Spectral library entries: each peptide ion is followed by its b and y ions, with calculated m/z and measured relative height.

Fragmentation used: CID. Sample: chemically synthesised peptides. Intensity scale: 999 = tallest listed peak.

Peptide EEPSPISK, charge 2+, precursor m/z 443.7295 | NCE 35
147.113	8	y1
234.145	110	y2
259.092	67	b2
314.687	999	y6^2+
347.229	10	y3
356.145	1	b3
379.208	1	y7^2+
444.282	1	y4
531.314	42	y5
628.366	259	y6
653.314	1	b6
740.346	1	b7

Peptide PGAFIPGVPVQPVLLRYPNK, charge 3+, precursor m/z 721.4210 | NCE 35
226.119	23	b3
261.140	2	y4^2+
261.156	2	y2
339.190	2	y5^2+
358.208	4	y3
373.187	92	b4
395.732	1	y6^2+
452.274	2	y7^2+
486.271	156	b5
521.272	3	y4
550.335	15	y9^2+
583.324	6	b6
614.364	2	y10^2+
640.345	5	b7
663.898	1	y11^2+
677.373	5	y5
712.425	24	y12^2+
739.414	12	b8
761.959	8	y13^2+
790.457	24	y6
790.470	24	y14^2+
821.496	6	b16^2+
836.466	1	b9
838.996	999	y15^2+
895.538	82	y16^2+
903.027	8	b17^2+
903.541	12	y7
935.535	4	b10
951.554	2	b18^2+
1002.609	1	y8
1004.591	17	y18^2+
1033.101	14	y19^2+
1063.594	8	b11
1099.662	16	y9
1160.646	1	b12
1227.721	2	y10
1259.715	1	b13
1326.789	1	y11
1423.842	2	y12
1485.883	1	b15
1522.910	1	y13
1579.932	1	y14
1676.985	1	y15

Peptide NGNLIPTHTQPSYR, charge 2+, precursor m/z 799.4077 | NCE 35
286.115	34	b3
338.182	3	y2
399.199	115	b4
424.225	1	b8^2+
425.214	3	y3
444.720	9	y7^2+
495.244	70	y8^2+
512.283	49	b5
522.267	78	y4
543.770	51	y9^2+
587.304	4	b11^2+
600.312	33	y10^2+
609.336	9	b6
650.326	28	y5
656.854	17	y11^2+
710.383	17	b7
712.352	4	b13^2+
713.875	20	y12^2+
742.386	16	y13^2+
751.373	44	y6
847.442	19	b8
888.432	28	y7
948.490	15	b9
989.480	18	y8
1076.548	51	b10
1086.533	999	y9
1173.601	1	b11
1199.617	54	y10
1260.633	2	b12
1312.701	8	y11
1423.696	8	b13
1426.744	1	y12
1483.765	1	y13

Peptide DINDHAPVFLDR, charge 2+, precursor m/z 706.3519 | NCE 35
229.118	10	b2
290.146	18	y2
343.161	10	b3
403.230	31	y3
409.232	4	y7^2+
458.188	33	b4
477.761	173	y8^2+
505.241	3	b9^2+
535.275	54	y9^2+
550.298	114	y4
592.296	317	y10^2+
595.247	228	b5
619.296	4	b11^2+
648.838	469	y11^2+
649.367	469	y5
666.284	529	b6
746.420	999	y6
763.337	11	b7
817.457	491	y7
862.405	64	b8
954.516	153	y8
1009.474	47	b9
1069.542	51	y9
1122.558	32	b10
1183.585	25	y10
1237.585	111	b11

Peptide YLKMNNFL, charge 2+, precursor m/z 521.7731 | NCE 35
277.155	310	b2
279.170	166	y2
382.692	27	b6^2+
383.699	7	y6^2+
393.213	43	y3
405.250	109	b3
456.226	999	b7^2+
507.256	52	y4
536.290	48	b4
638.297	102	y5
650.333	73	b5
764.376	272	b6
766.392	984	y6
879.476	45	y7
911.444	336	b7

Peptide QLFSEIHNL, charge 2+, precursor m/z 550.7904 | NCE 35
242.150	253	b2
246.145	94	y2
313.169	7	y5^2+
356.685	41	y6^2+
383.204	666	y3
389.218	138	b3
428.222	19	b7^2+
430.219	839	y7^2+
476.250	351	b4
485.243	340	b8^2+
486.761	15	y8^2+
496.288	999	y4
605.293	75	b5
625.330	654	y5
712.362	981	y6
718.377	67	b6
855.436	56	b7
859.431	877	y7
969.479	76	b8
972.515	16	y8

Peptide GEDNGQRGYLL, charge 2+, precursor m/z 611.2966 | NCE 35
187.071	27	b2
245.186	284	y2
302.098	40	b3
311.190	1	y5^2+
375.219	2	y6^2+
379.165	3	b7^2+
408.249	13	y3
416.141	35	b4
460.751	25	y8^2+
465.271	32	y4
473.163	20	b5
489.207	106	b9^2+
518.265	77	y9^2+
545.749	999	b10^2+
582.786	41	y10^2+
601.221	7	b6
621.372	76	y5
749.430	32	y6
757.322	149	b7
806.452	76	y7
814.344	49	b8
920.495	43	y8
977.407	601	b9
1035.522	42	y9
1090.491	84	b10

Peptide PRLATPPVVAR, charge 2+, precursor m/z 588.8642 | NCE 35
175.119	97	y1
246.156	25	y2
254.161	359	b2
270.169	10	b5^2+
271.176	7	y5^2+
318.695	77	b6^2+
319.703	21	y6^2+
345.224	61	y3
367.221	178	b7^2+
367.245	178	b3
370.227	14	y7^2+
416.756	129	b8^2+
438.282	75	b4
444.293	33	y4
462.287	13	y9^2+
466.290	120	b9^2+
501.808	76	b10^2+
539.330	159	b5
540.338	206	y10^2+
541.346	83	y5
636.383	28	b6
638.398	684	y6
733.436	17	b7
739.446	324	y7
810.483	400	y8
832.504	354	b8
923.567	999	y9
931.572	243	b9
1002.609	422	b10
1079.668	4	y10

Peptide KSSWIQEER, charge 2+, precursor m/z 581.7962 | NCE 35
175.119	70	y1
216.134	43	b2
245.126	2	b4^2+
281.135	1	y4^2+
301.668	2	b5^2+
303.166	19	b3
304.162	152	y2
430.717	18	y6^2+
433.204	95	y3
474.233	24	y7^2+
489.246	46	b4
517.749	22	y8^2+
561.263	333	y4
602.330	75	b5
674.347	358	y5
730.388	41	b6
859.431	124	b7
860.426	278	y6
947.458	521	y7
988.473	214	b8
1034.490	999	y8